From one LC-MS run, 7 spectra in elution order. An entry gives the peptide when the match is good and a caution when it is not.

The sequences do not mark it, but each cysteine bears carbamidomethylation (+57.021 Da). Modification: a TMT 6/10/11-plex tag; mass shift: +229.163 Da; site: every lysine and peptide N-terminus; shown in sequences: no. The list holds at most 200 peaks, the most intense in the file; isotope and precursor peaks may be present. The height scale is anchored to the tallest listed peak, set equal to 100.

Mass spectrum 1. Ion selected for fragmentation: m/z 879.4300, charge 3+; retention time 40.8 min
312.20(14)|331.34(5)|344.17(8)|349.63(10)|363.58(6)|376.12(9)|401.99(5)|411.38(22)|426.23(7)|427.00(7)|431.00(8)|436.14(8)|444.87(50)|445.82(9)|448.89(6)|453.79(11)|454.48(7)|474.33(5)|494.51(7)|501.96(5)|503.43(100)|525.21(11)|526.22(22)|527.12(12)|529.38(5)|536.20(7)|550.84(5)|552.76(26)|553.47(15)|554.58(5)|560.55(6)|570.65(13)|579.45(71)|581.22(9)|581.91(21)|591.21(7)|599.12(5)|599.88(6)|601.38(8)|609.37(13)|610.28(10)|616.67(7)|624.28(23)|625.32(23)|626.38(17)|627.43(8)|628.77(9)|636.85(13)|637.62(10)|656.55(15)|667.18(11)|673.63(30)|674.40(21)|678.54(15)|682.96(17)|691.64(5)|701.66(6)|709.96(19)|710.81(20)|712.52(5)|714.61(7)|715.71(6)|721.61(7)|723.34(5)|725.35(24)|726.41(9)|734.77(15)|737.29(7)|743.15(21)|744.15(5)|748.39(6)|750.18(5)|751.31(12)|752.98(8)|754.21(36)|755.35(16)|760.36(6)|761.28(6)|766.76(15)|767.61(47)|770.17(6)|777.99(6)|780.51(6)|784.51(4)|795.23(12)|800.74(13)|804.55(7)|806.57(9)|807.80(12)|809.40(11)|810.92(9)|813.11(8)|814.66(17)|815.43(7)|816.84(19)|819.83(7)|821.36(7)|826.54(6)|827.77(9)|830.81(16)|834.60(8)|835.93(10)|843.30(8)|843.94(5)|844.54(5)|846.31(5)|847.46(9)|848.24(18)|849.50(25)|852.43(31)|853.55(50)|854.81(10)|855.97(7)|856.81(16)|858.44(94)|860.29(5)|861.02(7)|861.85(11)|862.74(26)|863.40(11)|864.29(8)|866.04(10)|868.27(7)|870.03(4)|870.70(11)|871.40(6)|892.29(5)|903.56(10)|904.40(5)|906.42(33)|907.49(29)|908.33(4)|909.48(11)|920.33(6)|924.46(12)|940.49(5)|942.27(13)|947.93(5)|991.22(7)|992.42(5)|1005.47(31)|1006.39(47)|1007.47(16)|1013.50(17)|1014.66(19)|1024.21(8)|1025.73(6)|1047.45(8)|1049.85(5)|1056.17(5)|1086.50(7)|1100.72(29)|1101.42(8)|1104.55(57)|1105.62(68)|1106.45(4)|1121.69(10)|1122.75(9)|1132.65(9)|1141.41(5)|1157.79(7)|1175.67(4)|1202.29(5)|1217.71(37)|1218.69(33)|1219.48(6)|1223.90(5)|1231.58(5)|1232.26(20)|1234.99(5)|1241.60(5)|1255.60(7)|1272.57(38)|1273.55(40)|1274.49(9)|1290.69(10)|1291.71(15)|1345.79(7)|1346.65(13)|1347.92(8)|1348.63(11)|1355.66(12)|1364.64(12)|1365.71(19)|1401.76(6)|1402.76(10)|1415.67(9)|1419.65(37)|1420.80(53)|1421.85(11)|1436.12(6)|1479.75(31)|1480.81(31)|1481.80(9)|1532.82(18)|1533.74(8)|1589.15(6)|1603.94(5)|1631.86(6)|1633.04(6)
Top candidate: QSPNSYVVIM[Oxidation]N[Deamidated]GSCVEVDVHR
How sure: high
Chemical formula: C108[13C]4H179N30[15N]O38S2
Calculated monoisotopic mass: 2635.2573 Da
Precursor mass error: +4.1 ppm
Protein's organism: Homo sapiens
Peak annotations:
b7²⁺: 503.43
y10²⁺: 579.45
b8: 1104.55
y7: 853.55
b16²⁺: 1006.39
y11: 1272.57
b9: 1217.71
y12: 1419.65
y6: 754.21
b6: 906.42
b9+i: 1218.69
b11+i: 1480.81
b7: 1005.47
b11: 1479.75
b5-H2O: 725.35
y5: 625.32
y4: 526.22
y3: 411.38
y14²⁺: 816.84
y13: 1532.82
b10²⁺: 682.96
y8: 1013.50
y6+i: 755.35
y13²⁺: 766.76
y2: 312.20
y11²⁺: 636.85
b10: 1364.64
y15²⁺: 866.04
y13+i: 1533.74
b20²⁺: 1231.58

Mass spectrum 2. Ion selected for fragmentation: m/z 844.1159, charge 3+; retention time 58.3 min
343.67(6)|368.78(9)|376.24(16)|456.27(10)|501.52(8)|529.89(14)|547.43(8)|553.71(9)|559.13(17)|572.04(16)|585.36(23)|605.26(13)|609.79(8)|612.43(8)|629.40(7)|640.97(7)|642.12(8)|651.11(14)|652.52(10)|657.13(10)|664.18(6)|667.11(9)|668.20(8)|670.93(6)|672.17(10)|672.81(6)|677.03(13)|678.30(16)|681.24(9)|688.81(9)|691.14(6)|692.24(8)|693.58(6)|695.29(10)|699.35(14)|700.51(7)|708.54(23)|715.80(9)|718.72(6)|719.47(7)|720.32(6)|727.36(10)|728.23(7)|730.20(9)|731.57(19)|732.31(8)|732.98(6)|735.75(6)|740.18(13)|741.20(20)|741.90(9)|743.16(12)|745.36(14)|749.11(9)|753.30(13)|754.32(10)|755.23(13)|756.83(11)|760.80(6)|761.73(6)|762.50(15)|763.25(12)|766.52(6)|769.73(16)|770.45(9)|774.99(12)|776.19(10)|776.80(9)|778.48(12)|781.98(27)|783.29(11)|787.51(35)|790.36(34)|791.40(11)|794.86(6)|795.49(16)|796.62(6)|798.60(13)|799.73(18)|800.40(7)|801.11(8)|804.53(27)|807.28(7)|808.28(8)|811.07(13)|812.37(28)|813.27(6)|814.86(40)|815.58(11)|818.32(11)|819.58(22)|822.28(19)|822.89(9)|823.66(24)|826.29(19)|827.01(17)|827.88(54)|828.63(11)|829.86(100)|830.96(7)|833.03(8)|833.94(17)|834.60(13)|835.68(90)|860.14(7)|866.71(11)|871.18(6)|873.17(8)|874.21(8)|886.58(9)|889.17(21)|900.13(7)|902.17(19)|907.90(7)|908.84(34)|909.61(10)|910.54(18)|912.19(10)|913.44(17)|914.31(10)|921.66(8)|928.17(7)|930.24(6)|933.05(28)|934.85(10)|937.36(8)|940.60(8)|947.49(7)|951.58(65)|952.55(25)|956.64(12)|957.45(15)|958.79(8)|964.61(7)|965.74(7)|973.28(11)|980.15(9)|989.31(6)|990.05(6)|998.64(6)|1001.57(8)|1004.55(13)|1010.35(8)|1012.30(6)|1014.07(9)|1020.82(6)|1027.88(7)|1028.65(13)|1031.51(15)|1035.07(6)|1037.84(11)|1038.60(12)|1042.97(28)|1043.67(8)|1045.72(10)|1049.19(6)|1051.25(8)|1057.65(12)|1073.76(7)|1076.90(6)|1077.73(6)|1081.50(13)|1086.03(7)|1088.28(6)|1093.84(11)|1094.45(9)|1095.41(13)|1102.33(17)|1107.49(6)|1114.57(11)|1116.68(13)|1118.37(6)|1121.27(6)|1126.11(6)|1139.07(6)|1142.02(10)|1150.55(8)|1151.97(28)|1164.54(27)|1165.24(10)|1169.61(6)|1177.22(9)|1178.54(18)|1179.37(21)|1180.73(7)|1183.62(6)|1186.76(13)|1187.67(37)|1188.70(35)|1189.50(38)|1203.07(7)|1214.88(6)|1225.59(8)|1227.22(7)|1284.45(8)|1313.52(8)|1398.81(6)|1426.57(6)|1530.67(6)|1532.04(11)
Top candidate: none found

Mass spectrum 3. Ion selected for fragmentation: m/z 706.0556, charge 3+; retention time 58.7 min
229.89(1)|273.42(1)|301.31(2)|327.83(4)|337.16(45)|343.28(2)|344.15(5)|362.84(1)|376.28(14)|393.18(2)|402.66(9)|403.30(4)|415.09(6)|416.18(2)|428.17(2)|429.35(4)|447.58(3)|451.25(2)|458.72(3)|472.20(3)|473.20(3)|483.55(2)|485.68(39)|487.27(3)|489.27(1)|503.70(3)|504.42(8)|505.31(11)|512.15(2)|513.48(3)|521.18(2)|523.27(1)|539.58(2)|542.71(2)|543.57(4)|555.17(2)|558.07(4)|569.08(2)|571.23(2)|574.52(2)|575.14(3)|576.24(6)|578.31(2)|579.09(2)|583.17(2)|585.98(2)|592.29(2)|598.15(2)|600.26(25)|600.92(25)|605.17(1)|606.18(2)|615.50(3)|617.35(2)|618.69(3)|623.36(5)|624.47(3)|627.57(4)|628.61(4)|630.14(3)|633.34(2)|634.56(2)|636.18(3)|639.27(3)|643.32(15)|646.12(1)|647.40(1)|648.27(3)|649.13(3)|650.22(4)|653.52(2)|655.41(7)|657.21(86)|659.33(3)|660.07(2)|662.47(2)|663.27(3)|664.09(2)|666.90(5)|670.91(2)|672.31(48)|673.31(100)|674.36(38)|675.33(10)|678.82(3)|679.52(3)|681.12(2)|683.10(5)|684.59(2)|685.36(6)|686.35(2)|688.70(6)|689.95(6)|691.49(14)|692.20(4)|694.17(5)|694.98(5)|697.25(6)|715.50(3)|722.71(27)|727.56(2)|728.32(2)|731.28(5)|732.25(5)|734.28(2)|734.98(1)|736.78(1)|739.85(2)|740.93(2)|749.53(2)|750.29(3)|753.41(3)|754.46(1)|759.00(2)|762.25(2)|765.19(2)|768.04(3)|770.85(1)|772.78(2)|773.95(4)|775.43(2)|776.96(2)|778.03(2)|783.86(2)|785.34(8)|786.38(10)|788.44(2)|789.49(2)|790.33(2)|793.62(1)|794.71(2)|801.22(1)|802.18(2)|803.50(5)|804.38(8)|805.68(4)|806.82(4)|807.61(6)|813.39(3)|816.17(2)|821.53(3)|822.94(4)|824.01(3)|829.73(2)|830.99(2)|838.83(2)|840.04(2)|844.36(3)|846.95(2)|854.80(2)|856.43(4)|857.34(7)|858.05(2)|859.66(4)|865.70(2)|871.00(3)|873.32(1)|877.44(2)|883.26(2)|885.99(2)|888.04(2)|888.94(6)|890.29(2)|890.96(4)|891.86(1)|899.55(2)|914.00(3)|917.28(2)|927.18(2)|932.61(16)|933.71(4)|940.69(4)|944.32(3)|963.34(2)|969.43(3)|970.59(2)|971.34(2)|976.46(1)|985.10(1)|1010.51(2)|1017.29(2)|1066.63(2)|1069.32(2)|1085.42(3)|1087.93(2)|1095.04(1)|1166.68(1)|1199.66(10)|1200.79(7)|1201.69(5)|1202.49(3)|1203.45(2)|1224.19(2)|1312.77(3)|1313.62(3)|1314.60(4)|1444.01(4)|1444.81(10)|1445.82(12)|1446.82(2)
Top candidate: LEQGQ[Deamidated]AIDDLMPAQK
How sure: moderate
Alternative assignments: LEQ[Deamidated]GQAIDDLMPAQK (very low)
The fragments leave the site open.
Protein's organism: Homo sapiens
Peak annotations, taking the likeliest candidate:
b10²⁺ or b4: 657.21
y4: 672.31
y4²⁺: 337.16
b7²⁺: 485.68
b11²⁺: 722.71
b3: 600.26
b9²⁺: 600.92
y1: 376.28
b11: 1444.81
b5: 786.38
y5²⁺: 402.66
y2: 504.42
y5: 803.50
b2: 472.20

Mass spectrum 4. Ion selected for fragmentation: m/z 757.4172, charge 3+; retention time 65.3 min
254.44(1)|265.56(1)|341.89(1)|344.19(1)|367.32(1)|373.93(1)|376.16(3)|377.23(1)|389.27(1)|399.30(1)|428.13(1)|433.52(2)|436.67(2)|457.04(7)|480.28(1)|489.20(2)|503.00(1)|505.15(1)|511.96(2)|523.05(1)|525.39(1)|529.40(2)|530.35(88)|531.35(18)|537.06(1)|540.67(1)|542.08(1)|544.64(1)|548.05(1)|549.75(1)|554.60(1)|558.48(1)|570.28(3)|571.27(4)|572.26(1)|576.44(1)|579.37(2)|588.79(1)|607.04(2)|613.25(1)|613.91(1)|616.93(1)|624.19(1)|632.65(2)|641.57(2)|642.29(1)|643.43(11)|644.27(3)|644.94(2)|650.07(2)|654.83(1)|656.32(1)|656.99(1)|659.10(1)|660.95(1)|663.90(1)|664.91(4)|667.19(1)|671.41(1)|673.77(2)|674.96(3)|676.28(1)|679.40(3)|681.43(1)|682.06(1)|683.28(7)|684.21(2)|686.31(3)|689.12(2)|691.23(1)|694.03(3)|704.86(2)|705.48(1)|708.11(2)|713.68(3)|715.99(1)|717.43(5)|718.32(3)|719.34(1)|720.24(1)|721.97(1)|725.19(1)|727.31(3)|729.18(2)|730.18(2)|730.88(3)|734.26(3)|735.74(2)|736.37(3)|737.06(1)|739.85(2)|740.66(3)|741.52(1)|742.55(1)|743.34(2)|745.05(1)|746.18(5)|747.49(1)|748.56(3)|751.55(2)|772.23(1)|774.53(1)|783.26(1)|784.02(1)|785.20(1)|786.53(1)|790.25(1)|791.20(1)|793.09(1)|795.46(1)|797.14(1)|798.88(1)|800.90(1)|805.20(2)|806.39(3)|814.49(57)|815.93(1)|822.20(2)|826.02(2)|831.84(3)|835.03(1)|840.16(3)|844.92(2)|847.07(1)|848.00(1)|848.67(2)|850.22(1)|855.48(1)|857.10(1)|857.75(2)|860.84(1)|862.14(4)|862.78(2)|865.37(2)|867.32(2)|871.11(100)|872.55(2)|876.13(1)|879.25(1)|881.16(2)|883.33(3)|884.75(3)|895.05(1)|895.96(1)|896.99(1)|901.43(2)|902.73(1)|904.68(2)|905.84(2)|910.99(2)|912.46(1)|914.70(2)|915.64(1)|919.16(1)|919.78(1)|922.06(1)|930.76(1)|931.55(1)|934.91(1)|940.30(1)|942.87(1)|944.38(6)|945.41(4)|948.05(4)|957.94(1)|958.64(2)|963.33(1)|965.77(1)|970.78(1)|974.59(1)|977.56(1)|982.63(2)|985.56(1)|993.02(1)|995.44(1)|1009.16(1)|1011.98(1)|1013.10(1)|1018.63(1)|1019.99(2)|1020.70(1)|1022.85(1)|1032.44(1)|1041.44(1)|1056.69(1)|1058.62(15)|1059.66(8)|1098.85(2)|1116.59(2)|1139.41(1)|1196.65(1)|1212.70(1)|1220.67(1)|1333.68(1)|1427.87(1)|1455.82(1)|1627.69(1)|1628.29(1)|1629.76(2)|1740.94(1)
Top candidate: STGNELLNPEDDLLPGK
How sure: very high
Chemical formula: C93[13C]8H166N22[15N]2O34
Calculated monoisotopic mass: 2269.2207 Da
Precursor mass error: +4.0 ppm
Protein's organism: Homo sapiens
Peak annotations:
b14²⁺: 871.11
y3: 530.35
b13²⁺: 814.49
y3+i: 531.35
b8: 1058.62
y4: 643.43
b8+i: 1059.66
b7: 944.38
b7+i: 945.41
b4-H2O: 571.27
b16²⁺: 948.05
b14-H2O²⁺: 862.14
y1: 376.16
y4+i: 644.27
y9²⁺: 607.04
precursor-H2O³⁺: 751.55
b4-H2O+i: 572.26

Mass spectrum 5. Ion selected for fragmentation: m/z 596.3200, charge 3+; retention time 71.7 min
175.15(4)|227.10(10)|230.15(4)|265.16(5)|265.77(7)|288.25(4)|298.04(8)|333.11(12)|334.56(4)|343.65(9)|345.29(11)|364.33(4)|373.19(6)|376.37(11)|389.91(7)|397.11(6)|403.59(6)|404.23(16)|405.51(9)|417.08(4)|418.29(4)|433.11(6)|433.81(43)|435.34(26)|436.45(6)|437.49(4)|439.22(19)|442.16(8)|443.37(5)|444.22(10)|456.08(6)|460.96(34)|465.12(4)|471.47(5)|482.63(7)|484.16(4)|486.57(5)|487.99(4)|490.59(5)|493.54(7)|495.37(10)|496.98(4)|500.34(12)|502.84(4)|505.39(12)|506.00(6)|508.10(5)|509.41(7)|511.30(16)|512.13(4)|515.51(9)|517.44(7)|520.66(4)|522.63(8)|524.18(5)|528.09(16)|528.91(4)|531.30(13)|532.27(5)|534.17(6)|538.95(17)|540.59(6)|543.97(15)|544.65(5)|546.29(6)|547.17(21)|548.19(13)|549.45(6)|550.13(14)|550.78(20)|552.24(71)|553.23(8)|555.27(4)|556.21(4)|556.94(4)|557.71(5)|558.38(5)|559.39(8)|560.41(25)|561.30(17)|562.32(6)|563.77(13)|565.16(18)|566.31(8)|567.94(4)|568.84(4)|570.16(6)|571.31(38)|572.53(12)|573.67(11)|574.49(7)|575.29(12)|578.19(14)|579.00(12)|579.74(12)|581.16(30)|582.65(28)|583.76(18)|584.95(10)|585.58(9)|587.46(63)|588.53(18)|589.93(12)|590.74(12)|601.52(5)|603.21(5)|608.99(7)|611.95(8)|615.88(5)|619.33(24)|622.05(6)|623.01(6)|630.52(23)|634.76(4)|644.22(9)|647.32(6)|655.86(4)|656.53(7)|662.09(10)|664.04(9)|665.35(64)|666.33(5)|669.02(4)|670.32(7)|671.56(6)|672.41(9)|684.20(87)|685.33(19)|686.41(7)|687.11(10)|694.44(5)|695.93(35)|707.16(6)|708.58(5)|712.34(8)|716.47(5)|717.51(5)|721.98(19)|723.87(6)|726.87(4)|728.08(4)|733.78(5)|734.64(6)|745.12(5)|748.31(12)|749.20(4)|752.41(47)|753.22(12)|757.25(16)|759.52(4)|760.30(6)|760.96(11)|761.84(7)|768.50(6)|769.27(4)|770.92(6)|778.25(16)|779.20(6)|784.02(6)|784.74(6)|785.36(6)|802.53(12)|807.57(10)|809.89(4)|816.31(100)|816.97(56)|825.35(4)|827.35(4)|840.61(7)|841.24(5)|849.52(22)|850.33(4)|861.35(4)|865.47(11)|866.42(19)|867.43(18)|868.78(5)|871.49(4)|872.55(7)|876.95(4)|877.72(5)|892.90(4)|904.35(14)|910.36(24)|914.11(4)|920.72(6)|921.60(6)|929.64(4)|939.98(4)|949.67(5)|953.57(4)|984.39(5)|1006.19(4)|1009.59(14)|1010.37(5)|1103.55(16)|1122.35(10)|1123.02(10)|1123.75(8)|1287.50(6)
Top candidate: DPELPEVIHMLQH
How sure: very high
Chemical formula: C77[13C]4H128N19[15N]O23S
Calculated monoisotopic mass: 1785.9286 Da
Precursor mass error: +5.3 ppm
Protein's organism: Homo sapiens
Peak annotations:
b12²⁺: 816.31
b4: 684.20
y9²⁺: 552.24
y5: 665.35
b11²⁺: 752.41
b3: 571.31
b10²⁺: 695.93
b6: 910.36
b9²⁺: 630.52
b4+i: 685.33
y12²⁺: 721.98
y7²⁺: 439.22
y9: 1103.55
y6: 778.25
y4: 528.09
b7: 1009.59
b7²⁺: 505.39
b1: 345.29
b12-H2O²⁺: 807.57
b2: 442.16
y3: 397.11
y6+i: 779.20
y4+i: 528.91

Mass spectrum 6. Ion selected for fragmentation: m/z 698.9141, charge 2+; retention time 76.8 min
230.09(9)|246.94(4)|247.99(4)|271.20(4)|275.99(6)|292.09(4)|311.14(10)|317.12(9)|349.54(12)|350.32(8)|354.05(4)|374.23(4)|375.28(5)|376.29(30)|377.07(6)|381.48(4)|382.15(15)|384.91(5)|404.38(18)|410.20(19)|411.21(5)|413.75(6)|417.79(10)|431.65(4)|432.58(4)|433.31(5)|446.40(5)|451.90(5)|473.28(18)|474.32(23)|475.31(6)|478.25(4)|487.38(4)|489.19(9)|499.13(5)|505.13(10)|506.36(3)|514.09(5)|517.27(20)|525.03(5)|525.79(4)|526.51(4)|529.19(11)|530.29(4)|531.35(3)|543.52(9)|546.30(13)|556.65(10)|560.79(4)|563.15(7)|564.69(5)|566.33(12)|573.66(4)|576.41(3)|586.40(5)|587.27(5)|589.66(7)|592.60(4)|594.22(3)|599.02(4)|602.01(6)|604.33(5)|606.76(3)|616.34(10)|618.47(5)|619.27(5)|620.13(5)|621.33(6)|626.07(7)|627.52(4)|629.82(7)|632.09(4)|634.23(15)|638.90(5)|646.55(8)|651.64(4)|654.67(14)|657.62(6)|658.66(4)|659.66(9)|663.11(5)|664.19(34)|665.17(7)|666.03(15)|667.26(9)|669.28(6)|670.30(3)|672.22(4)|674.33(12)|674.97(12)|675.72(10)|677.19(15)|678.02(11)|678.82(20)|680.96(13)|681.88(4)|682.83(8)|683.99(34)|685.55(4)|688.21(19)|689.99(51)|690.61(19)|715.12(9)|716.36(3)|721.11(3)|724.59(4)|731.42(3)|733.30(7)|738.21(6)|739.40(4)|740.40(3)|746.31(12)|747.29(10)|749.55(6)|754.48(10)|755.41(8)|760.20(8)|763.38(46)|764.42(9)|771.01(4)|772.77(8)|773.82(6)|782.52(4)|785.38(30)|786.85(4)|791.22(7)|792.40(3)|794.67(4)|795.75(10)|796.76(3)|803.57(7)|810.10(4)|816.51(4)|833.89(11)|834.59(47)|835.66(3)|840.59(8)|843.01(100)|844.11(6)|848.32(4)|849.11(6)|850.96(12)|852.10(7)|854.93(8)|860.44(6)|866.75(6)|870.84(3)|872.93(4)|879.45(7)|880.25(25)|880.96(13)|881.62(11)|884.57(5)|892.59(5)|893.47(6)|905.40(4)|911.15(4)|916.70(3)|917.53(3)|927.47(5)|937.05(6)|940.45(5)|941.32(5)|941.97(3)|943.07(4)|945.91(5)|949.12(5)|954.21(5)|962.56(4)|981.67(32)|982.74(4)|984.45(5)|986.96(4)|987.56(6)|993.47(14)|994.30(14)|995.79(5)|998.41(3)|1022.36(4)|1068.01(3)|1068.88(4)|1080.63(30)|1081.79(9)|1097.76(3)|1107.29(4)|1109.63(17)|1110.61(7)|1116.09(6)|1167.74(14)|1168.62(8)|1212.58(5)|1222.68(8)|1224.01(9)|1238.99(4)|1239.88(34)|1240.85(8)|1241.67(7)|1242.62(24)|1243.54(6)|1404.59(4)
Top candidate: SSLFVAFQLR
How sure: very high
Chemical formula: C63[13C]4H106N15[15N]O16
Calculated monoisotopic mass: 1395.8077 Da
Precursor mass error: +4.2 ppm
Protein's organism: Homo sapiens
Peak annotations:
precursor-H2O²⁺: 689.99
b6: 834.59
b5: 763.38
b4: 664.19
b7: 981.67
a2: 376.29
y9: 1080.63
b3: 517.27
b2: 404.38
b8: 1109.63
y5: 634.23
y8: 993.47
y4-NH3: 546.30
a3: 489.19
y9+i: 1081.79
b5+i: 764.42
b1: 317.12
b9: 1222.68
b8+i: 1110.61
b4+i: 665.17
b7+i: 982.74
b6-H2O: 816.51
b6+i: 835.66

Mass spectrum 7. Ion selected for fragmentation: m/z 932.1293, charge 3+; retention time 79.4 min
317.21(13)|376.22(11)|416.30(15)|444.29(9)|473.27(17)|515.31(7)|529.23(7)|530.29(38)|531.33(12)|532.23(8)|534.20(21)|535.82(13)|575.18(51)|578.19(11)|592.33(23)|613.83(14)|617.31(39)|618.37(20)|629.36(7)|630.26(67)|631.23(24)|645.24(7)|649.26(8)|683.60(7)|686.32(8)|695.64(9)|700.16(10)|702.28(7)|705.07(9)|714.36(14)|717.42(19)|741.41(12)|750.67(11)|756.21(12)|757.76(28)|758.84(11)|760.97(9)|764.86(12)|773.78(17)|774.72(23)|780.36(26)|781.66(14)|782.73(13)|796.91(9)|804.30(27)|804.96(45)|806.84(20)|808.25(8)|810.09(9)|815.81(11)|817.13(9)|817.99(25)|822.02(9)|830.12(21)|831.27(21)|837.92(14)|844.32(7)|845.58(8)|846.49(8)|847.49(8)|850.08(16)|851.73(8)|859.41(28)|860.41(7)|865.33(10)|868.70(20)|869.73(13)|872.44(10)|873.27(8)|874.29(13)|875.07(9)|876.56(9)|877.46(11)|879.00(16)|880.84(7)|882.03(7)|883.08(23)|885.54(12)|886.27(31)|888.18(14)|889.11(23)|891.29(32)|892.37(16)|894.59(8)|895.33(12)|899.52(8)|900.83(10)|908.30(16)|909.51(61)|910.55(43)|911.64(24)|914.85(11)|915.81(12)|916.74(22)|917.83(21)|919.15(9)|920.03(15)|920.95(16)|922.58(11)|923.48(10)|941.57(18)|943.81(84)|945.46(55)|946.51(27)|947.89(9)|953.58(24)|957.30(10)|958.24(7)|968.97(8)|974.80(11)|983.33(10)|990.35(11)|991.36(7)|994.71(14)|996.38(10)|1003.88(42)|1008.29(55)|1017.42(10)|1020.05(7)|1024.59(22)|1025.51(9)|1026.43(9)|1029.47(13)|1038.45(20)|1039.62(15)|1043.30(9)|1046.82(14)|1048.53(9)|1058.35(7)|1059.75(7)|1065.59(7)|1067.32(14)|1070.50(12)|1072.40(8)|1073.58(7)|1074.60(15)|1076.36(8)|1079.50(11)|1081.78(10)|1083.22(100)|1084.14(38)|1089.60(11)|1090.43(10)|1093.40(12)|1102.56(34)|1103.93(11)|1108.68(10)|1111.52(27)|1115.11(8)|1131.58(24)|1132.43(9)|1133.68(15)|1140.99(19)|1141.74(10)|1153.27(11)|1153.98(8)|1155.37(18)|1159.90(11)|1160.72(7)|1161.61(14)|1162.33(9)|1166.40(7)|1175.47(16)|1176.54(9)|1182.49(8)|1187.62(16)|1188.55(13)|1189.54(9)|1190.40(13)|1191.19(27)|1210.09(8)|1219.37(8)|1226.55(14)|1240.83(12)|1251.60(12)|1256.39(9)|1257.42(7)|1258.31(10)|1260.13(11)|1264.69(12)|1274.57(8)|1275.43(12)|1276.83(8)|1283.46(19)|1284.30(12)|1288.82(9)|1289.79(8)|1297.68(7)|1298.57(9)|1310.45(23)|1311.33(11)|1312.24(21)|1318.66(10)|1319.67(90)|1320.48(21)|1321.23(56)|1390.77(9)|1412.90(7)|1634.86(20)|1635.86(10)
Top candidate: SVVDSLDIESMTIEDEYSGPK + a sodium ion in place of a proton (+21.982 Da) (site open)
How sure: high
Protein's organism: Homo sapiens
Peak annotations:
y17²⁺: 1083.22
b15²⁺: 943.81
b4: 630.26
y6: 909.51
b16²⁺: 1008.29
b7: 945.46
y6+i: 910.55
y4: 617.31
y3: 530.29
b14²⁺: 886.27
b7+i: 946.51
y12²⁺: 804.30
y5: 780.36
b4+i: 631.23
y4+i: 618.37
b5: 717.42
y2: 473.27
y8: 1175.47
b9: 1187.62
b2: 416.30
b19²⁺: 1161.61
b1: 317.21
b9+i: 1188.55
y3+i: 531.33
b17²⁺: 1089.60
y1: 376.22
y11²⁺: 760.97
y8+i: 1176.54
b10: 1274.57
b20²⁺: 1210.09
b3: 515.31

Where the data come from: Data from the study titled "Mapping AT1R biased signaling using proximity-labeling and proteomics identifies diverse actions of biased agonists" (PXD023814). The sample analysed here came from Homo sapiens. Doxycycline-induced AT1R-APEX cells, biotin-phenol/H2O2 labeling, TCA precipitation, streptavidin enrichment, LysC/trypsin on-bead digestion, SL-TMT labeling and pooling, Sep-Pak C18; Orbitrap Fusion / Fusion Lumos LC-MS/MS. Cleavage enzyme: trypsin. The peptide ions were fragmented by CID. Fragment tolerance: 0.5 m/z.